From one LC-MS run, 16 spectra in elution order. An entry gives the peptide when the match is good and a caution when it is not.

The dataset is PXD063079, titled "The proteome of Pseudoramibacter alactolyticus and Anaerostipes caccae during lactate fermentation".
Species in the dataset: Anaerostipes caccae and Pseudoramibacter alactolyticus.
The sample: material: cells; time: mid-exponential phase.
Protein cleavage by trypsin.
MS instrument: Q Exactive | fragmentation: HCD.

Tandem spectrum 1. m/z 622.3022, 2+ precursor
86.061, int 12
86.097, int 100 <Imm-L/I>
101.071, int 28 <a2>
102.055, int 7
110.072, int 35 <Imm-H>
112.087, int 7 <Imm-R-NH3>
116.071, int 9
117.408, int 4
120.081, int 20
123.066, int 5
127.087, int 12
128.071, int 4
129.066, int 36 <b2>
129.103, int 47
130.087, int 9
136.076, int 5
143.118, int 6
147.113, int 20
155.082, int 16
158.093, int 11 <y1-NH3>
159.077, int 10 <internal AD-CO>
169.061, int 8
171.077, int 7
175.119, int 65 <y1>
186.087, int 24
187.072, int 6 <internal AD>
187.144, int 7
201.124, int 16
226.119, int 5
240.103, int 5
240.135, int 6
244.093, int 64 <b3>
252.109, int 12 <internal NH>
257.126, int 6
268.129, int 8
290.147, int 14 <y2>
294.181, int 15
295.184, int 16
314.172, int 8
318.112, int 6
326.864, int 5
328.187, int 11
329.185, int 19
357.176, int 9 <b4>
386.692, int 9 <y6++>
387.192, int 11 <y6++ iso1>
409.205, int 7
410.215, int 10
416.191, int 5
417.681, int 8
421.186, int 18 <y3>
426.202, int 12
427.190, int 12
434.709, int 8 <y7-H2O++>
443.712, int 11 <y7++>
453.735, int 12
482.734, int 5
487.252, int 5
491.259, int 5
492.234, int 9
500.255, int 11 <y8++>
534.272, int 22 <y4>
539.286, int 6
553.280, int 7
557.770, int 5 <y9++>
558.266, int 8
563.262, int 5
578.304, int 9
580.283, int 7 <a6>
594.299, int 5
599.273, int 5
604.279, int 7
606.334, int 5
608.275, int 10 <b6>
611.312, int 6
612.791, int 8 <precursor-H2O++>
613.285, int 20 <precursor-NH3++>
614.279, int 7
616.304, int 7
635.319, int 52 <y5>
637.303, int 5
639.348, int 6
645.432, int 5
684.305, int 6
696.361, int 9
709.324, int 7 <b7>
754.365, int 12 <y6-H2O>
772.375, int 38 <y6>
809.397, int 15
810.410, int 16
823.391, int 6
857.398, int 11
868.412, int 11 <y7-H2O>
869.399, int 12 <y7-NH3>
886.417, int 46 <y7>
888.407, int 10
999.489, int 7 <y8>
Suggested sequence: GADINHTIMDR picked at isotope +1 (confidence 0.99)
Formula: C50H83N17O18S

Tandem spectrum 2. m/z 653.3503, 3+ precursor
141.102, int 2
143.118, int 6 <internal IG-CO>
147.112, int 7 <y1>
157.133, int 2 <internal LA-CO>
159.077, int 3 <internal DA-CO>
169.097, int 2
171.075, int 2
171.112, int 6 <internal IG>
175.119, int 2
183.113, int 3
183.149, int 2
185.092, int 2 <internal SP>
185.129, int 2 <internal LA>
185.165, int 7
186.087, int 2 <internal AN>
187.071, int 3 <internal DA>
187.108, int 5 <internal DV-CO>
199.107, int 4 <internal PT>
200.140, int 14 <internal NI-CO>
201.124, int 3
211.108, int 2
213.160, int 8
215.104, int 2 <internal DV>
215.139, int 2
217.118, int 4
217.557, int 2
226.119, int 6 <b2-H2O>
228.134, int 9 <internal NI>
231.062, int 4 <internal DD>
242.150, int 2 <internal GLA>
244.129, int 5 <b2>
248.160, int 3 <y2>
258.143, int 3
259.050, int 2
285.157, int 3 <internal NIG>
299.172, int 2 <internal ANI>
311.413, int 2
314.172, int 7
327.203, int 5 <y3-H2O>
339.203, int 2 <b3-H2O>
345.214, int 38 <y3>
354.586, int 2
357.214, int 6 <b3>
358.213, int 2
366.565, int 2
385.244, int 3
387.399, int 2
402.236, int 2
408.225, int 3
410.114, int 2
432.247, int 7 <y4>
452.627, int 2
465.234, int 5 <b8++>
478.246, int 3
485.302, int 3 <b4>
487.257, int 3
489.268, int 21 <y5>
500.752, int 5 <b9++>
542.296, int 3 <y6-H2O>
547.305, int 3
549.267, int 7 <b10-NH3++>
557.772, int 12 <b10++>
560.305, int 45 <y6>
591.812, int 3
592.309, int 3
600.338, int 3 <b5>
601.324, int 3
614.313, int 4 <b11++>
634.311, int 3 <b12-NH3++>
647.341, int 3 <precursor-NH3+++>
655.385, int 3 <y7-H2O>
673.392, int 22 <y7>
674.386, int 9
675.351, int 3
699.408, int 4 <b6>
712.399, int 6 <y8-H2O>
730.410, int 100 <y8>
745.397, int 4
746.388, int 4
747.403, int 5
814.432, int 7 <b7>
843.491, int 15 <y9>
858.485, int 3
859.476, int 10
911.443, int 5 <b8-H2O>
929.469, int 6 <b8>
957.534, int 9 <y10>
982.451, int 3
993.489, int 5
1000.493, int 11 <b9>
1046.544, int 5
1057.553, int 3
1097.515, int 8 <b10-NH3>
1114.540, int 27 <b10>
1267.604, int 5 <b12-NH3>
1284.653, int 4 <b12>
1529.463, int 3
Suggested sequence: KDLKDVDDANIGLAGSPTK picked at isotope +1 (confidence 0.99)
Formula: C83H141N23O31

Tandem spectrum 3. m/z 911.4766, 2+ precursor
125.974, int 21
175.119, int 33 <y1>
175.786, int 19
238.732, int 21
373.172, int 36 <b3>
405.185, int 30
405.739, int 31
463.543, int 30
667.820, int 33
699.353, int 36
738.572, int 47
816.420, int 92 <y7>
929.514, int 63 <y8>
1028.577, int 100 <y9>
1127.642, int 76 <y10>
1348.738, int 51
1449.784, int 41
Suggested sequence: DKETGYVVITPTQVDR picked at isotope +1 (confidence 0.90)
Formula: C79H129N21O28

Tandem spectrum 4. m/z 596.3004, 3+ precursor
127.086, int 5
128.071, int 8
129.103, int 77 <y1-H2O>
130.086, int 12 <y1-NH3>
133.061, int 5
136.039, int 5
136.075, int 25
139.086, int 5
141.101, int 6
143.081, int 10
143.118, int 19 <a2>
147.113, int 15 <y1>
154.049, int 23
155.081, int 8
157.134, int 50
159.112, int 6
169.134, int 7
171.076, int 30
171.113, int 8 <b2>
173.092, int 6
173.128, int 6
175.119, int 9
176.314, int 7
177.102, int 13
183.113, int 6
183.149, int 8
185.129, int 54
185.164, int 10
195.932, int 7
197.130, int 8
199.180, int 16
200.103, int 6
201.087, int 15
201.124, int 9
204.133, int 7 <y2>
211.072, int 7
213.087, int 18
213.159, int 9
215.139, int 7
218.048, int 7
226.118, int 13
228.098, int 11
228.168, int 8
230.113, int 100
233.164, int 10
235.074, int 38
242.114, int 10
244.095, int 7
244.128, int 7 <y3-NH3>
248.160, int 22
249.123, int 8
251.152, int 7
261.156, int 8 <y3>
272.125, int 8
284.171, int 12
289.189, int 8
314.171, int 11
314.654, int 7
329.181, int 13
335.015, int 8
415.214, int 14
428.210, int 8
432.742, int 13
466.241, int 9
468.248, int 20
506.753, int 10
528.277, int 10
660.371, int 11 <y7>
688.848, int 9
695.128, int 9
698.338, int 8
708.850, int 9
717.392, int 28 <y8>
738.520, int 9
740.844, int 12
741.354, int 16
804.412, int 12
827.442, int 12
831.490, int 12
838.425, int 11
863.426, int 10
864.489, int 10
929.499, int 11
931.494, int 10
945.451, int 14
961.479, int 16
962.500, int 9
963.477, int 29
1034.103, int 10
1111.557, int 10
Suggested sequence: GINPDEC(+57.02)VAIGASIQGGK picked at isotope +1 (confidence 0.85)
Formula: C74H124N22O27S

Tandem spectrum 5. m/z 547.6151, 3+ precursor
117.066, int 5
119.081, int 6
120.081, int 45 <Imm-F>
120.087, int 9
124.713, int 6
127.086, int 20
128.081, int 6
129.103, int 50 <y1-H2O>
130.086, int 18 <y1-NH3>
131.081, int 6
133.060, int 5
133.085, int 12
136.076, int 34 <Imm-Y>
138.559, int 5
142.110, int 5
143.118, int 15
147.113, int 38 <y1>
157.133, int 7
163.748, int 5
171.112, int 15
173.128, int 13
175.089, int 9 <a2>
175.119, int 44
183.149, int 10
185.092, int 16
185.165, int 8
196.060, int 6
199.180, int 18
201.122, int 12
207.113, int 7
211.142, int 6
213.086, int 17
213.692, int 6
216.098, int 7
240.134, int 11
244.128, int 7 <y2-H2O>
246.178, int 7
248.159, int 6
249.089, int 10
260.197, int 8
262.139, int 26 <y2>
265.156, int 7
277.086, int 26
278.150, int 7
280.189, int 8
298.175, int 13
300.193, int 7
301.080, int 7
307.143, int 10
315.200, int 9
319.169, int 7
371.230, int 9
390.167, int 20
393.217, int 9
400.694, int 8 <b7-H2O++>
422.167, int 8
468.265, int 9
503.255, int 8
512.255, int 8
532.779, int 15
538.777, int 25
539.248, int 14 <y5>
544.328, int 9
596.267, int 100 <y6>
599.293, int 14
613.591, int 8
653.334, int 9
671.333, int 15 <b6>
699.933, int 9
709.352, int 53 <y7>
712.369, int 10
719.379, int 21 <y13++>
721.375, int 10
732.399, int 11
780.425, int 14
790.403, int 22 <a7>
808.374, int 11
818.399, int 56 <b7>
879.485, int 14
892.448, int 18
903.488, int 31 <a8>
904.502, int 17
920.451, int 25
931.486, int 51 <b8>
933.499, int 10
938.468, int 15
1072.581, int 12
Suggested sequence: AMNRPTFLIGGGYDK picked at isotope +1 (confidence 0.99)
Formula: C73H114N20O21S

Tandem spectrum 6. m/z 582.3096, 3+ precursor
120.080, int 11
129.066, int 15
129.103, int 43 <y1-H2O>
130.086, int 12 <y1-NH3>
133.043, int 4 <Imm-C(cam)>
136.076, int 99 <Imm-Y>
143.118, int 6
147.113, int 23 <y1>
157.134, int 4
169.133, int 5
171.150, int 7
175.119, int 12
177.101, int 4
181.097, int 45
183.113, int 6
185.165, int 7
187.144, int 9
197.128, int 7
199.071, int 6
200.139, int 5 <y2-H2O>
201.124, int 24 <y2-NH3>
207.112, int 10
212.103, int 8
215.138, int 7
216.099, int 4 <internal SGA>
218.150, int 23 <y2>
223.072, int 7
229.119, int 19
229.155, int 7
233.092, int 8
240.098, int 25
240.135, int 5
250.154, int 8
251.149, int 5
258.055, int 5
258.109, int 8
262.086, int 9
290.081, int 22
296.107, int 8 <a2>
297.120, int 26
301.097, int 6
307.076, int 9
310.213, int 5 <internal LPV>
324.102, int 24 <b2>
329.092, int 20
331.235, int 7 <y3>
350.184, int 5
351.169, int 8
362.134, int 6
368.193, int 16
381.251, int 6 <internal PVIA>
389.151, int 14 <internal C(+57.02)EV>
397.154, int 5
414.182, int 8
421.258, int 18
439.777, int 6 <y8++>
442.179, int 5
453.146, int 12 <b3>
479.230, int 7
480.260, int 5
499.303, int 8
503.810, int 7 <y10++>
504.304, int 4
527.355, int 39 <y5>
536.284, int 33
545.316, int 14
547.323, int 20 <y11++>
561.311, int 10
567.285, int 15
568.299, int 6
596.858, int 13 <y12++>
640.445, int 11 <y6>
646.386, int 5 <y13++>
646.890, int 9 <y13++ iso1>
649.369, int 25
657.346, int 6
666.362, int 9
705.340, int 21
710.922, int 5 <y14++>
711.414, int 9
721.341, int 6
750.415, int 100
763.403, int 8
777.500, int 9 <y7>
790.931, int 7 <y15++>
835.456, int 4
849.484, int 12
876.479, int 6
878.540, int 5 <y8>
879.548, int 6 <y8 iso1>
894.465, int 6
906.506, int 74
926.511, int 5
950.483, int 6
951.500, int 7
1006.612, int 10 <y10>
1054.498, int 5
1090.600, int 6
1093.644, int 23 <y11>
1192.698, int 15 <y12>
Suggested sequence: YC(+57.02)EVVSGATHLPVIAK picked at isotope +1 (confidence 0.99)
Formula: C78H126N20O23S

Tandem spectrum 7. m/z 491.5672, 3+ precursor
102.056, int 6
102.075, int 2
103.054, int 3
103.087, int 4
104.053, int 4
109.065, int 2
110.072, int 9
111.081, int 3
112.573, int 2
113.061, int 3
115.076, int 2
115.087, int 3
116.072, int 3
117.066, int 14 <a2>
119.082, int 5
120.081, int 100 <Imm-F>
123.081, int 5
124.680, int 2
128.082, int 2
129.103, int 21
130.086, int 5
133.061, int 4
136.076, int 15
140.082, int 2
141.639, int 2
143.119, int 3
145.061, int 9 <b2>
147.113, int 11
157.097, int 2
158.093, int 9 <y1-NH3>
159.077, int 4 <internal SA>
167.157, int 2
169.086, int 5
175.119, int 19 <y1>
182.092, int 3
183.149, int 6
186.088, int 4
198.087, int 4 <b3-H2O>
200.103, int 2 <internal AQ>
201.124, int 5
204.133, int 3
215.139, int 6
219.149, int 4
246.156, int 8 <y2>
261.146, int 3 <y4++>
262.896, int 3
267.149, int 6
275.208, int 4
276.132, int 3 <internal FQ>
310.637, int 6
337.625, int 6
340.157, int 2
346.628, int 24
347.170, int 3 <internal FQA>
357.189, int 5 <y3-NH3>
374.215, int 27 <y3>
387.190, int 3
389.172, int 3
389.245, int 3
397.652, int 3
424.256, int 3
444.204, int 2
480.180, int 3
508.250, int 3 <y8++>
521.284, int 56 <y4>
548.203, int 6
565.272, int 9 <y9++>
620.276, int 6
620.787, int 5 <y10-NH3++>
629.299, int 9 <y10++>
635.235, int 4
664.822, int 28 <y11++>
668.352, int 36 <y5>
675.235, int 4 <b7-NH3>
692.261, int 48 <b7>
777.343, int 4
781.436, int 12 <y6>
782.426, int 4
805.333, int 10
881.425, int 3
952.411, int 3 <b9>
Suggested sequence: GSAQNPDIFFQAR, carrying a sodium ion in place of a proton (+21.982 Da) at an undetermined site (confidence 0.90)

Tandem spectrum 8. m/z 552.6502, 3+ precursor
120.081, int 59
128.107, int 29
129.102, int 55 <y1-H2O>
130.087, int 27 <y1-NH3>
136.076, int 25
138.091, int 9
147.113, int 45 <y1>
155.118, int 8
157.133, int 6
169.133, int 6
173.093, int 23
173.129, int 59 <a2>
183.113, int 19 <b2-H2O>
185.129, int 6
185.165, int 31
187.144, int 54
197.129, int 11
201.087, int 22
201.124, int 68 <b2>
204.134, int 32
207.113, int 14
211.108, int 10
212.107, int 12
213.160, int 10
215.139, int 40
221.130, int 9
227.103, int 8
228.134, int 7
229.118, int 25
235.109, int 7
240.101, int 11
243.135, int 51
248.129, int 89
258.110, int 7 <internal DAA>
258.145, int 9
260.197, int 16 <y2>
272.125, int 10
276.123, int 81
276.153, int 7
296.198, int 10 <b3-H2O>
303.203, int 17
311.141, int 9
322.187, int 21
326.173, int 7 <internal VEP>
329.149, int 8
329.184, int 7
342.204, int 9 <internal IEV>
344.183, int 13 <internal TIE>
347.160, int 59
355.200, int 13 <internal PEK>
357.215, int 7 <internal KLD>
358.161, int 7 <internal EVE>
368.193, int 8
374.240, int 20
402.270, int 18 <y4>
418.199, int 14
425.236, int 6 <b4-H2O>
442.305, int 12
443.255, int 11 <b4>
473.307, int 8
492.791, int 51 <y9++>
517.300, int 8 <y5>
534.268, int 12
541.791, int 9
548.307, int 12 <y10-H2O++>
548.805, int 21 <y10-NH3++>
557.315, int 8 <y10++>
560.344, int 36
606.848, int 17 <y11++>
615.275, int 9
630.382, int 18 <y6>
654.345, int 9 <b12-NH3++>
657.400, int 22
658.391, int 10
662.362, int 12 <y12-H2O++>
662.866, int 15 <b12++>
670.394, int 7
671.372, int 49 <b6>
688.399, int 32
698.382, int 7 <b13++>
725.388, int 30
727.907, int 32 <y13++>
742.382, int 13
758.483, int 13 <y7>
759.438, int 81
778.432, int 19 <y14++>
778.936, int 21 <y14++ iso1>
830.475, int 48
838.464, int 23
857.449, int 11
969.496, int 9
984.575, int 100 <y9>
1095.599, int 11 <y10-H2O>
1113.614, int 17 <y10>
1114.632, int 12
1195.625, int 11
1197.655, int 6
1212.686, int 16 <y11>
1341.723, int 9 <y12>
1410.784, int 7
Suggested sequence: VTIEVEPEKLDAAIK picked at isotope +1 (confidence 0.99)
Formula: C74H127N17O25

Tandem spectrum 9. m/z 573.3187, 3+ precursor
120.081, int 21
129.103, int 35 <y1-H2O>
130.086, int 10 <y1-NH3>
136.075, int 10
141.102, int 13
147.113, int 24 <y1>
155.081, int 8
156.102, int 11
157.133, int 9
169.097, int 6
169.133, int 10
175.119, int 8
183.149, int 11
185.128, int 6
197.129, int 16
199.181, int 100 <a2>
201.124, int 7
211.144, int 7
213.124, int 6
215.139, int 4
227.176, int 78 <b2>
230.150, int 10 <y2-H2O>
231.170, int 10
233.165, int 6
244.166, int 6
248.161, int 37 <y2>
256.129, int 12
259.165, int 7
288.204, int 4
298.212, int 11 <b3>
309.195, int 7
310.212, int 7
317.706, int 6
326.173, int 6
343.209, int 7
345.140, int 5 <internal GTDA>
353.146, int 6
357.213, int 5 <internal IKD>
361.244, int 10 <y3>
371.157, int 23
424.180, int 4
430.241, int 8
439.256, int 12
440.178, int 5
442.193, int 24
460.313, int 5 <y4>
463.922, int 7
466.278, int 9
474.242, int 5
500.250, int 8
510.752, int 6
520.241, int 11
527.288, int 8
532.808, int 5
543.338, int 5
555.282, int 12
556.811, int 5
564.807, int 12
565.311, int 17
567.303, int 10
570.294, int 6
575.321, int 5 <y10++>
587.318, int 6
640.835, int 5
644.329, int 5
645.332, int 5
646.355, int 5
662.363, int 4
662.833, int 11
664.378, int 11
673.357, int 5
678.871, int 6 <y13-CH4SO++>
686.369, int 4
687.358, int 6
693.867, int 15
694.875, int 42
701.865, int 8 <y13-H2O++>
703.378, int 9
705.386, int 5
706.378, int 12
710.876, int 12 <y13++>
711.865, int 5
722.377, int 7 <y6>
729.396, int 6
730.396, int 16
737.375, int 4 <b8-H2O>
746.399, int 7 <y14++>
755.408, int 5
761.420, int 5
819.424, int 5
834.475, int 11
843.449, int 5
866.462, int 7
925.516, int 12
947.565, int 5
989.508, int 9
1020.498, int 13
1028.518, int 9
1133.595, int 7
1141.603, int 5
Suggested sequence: LLAP(+15.99)GTDAIKDM(+15.99)VITK (confidence 0.60)

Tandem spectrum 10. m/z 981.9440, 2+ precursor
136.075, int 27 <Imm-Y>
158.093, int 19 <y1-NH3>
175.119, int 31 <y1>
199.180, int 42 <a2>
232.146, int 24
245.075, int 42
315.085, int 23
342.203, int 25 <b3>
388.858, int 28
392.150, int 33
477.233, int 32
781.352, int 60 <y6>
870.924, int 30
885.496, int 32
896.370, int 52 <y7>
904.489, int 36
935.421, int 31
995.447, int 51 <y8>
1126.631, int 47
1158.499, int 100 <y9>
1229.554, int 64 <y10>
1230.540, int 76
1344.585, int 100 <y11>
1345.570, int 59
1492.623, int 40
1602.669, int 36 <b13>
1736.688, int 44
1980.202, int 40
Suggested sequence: LLDEFDAYVDEEYNAR picked at isotope +1 (confidence 0.99)
Formula: C87H124N20O32

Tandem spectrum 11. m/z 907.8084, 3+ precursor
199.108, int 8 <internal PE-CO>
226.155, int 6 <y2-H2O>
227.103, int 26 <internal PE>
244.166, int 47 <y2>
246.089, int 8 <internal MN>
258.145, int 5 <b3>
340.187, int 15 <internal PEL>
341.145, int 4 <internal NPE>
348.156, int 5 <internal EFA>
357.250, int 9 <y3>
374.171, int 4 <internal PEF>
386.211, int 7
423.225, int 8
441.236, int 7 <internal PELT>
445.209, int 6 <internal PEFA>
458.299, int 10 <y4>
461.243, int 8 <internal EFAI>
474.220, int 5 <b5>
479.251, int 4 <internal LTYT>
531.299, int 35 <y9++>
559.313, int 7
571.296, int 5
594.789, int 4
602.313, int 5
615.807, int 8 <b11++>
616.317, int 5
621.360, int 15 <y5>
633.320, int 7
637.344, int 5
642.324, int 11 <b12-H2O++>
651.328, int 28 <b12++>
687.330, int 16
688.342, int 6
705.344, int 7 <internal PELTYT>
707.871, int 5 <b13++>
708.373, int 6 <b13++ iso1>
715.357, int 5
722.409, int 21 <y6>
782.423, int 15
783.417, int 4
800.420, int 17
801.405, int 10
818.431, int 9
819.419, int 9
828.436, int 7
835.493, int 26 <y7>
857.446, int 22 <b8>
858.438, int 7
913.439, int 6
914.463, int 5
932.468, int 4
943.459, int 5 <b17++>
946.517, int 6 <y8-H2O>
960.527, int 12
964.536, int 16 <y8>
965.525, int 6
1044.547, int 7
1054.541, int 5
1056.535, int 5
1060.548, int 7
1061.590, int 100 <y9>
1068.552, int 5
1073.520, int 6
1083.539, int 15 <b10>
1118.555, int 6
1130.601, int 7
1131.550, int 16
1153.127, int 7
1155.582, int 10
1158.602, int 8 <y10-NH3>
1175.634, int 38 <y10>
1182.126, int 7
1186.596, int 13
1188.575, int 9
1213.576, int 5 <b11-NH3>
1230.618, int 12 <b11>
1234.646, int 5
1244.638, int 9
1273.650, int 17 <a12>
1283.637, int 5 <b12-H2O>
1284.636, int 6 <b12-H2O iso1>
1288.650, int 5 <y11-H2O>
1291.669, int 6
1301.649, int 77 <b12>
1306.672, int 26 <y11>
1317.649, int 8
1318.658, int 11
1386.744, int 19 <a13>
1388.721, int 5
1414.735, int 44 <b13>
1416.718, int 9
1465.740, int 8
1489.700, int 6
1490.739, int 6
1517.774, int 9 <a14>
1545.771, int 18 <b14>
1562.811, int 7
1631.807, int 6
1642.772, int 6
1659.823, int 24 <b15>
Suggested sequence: GLSTDLNRPEFAIMNPELTYTLPK picked at isotope +1 (confidence 0.99)
Formula: C122H194N30O38S

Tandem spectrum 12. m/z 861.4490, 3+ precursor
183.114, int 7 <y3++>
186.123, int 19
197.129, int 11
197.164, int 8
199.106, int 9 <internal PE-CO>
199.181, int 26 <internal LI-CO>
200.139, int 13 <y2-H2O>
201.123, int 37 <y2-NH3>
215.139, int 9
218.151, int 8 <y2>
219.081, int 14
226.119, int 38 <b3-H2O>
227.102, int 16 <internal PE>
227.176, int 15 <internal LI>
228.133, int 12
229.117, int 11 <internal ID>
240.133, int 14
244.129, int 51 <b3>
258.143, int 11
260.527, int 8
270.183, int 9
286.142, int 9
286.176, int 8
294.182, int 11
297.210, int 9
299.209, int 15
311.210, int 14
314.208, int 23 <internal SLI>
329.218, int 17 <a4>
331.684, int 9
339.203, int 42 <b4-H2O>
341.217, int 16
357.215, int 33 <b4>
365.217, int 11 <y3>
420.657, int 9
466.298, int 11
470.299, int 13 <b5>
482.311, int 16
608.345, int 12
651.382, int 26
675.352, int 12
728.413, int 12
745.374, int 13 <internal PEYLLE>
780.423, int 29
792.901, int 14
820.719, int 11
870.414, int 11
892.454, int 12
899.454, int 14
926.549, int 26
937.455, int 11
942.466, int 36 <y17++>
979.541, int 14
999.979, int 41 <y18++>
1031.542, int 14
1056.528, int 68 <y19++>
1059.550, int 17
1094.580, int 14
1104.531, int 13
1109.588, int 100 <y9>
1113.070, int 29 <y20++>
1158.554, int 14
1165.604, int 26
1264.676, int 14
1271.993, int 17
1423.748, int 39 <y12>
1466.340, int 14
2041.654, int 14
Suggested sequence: GVSLIIDSGANMDAKPEYLLEFAK picked at isotope +1 (confidence 0.90)
Formula: C116H185N27O37S

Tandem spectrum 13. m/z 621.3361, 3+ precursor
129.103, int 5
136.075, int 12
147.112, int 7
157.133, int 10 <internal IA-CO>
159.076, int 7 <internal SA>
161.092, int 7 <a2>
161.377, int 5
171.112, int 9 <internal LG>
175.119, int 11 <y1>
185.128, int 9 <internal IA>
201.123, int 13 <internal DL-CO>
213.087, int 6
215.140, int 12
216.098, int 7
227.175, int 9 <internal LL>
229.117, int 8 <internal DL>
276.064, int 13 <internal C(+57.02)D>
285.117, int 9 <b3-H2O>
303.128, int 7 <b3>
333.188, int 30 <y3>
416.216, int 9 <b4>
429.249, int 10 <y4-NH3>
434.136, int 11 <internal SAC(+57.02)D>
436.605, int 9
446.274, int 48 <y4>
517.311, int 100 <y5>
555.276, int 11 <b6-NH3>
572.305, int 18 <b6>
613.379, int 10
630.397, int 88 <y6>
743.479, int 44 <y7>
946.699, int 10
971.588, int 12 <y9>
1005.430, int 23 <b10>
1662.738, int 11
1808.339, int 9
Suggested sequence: TSNLGVSAC(+57.02)DLLIAIGTR picked at isotope +1 (confidence 0.99)
Formula: C78H137N23O27S

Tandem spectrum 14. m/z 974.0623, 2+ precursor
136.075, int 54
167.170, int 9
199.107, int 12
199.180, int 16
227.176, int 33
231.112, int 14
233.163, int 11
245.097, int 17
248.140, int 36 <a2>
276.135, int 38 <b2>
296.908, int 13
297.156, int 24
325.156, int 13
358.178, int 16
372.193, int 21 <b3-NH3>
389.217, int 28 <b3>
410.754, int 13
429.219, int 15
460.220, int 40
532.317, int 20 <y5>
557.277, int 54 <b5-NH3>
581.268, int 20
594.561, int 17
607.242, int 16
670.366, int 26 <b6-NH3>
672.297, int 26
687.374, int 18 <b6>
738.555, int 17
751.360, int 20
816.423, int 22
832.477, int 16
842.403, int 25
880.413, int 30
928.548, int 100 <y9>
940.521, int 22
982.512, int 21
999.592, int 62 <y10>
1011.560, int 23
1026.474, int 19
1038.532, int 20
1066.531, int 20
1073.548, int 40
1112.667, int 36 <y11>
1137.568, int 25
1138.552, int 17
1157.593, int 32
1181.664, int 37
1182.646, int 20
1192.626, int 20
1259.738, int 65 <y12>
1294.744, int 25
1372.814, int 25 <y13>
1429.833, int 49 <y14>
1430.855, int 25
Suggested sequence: QFLQGLFLAPTVVNSALK picked at isotope +1 (confidence 0.99)
Formula: C92H148N22O24

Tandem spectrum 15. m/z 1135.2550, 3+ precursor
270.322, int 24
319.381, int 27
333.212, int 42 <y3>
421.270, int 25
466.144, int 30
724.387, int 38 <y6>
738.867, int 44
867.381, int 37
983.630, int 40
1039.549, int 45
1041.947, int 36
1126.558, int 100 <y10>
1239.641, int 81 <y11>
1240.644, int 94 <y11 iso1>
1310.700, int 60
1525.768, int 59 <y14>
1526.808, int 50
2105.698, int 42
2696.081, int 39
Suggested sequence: SAGITLTTKDAENIYDALSQALSSLDYEVSVK picked at isotope +1 (confidence 0.55)

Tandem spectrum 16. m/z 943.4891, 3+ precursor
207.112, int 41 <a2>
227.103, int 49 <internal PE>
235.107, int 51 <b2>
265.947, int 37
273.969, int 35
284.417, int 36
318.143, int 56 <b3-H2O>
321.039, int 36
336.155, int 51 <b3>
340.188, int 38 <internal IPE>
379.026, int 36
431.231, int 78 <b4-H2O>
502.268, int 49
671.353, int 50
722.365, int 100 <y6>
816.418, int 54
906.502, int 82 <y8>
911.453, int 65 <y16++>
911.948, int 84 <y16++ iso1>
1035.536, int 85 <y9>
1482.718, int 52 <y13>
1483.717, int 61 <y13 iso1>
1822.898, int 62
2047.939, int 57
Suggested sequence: SFTIIAYPIPEIGENFEAIFEEVAK picked at isotope +1 (confidence 0.90)
Formula: C134H199N27O40